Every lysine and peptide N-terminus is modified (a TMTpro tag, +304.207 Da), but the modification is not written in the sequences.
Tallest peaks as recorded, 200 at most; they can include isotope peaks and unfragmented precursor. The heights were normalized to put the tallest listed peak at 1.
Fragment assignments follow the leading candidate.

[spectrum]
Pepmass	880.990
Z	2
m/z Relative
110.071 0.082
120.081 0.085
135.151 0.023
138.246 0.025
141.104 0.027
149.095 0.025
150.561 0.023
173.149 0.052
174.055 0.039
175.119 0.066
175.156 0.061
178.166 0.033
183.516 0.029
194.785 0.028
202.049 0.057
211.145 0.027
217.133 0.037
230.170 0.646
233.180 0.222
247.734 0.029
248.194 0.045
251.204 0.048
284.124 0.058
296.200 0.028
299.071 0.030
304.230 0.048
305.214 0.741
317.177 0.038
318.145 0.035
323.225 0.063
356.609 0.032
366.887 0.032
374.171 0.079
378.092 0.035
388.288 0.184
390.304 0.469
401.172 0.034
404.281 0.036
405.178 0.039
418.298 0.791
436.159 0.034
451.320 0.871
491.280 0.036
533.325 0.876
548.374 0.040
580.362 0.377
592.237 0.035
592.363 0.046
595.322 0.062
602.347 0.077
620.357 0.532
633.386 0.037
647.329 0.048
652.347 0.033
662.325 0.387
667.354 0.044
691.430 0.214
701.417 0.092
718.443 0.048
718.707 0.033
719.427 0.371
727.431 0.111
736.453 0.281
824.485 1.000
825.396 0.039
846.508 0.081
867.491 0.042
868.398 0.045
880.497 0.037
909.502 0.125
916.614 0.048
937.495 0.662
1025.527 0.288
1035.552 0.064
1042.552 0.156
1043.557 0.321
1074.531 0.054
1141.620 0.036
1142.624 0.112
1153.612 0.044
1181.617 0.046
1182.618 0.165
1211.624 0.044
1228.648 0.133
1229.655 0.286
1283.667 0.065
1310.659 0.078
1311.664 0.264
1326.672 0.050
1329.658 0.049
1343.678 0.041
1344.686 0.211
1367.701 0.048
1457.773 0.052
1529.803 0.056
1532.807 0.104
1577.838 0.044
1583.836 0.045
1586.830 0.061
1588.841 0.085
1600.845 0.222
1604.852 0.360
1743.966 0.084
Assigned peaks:
451.320,y1
580.362,y2
727.431,y3
824.485,y4
1042.552,y5
1141.620,y6
1228.648,y7
1343.678,y8
418.298,b1
533.325,b2
620.357,b3
719.427,b4
937.495,b5
1181.617,b7
1310.659,b8
1025.527,y5-17
1211.624,y7-17
602.347,b3-18
701.417,b4-18
390.304,a1
592.363,a3
691.430,a4
909.502,a5
318.145,internal VW[Dioxidation]
374.171,internal PFE
405.178,internal SVW[Dioxidation]
592.237,internal W[Dioxidation]PFE
120.081,immonium F
305.214,cleaved tag
135.151,tag reporter
Candidate: IDSVW[Dioxidation]PFEK
Reliability: fairly high
Formula: C70[13C]14H127N13[15N]4O23
Calculated mass: 1759.9642 Da
Matched intensity: 57%
Source protein: Synaptic vesicle membrane protein VAT-1 homolog (Vat1, Q62465)
Neutral mass: 1759.965 Da
Residues the ladder does not order: none

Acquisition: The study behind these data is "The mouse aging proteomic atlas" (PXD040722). Sample species: Mus musculus. Recorded for this sample: strain: C57BL/6J; genotype: wild type; mixed in run: ages 6, 15, 24 and 30 months. enzyme=trypsin. The peptides were measured on Orbitrap Fusion Lumos.